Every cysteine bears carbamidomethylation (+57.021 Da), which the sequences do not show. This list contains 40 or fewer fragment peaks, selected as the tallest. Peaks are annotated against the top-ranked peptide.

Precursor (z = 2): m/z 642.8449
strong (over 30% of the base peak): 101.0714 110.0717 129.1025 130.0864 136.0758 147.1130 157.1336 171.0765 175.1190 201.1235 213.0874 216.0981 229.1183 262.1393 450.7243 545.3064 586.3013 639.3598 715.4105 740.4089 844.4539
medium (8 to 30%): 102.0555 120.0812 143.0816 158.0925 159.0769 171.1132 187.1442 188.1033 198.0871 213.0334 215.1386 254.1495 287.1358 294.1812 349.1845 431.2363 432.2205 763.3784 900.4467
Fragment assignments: 147.1130 y1; 262.1393 y2; 763.3784 y7; 900.4467 y8; 450.7243 y8^2+; 586.3013 y11^2+; 215.1386 b2; 129.1025 y1-18; 130.0864 y1-17; 254.1495 b3-18; 187.1442 a2; 102.0555 immonium E; 110.0717 immonium H
Interpretation: LTGLHETASIDK, probability 99%
Modifications: none; Monoisotopic mass: 1283.6721 Da; Error: +2.4 ppm; Share of listed intensity explained: 30%; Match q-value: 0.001; Taxon: Caenorhabditis elegans; Precursor neutral mass: 1283.675 Da

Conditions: Species listed for the study: Caenorhabditis elegans and Homo sapiens. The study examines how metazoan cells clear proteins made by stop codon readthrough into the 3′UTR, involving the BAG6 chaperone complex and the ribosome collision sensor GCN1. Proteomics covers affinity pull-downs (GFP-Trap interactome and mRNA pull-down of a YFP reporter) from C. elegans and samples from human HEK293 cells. Peptides were generated by digestion with trypsin. Data were collected with HCD fragmentation on Q Exactive HF.